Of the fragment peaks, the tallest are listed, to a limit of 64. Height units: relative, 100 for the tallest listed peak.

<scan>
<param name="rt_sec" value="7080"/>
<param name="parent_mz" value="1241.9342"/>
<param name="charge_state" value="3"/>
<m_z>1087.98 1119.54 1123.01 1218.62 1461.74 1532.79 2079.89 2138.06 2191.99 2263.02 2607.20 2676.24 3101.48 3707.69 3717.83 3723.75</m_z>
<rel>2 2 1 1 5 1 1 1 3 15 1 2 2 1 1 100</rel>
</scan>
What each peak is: 1461.74: y12, 1532.79: y13, 2191.99: b21, 2263.02: b22, 3101.48: b30, 1087.98: b21-NH3²⁺, 1123.01: b22-H2O²⁺, 3723.75: parent
Candidates:
1. FQADTGIDIDM[+15.9949]HIDAASGGFLAPFVAPDIVWDFR	60%
Neutral mass: 3722.781 Da

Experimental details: Sample from Escherichia coli. Digested with trypsin. For these measurements the instrument was timsTOF Pro.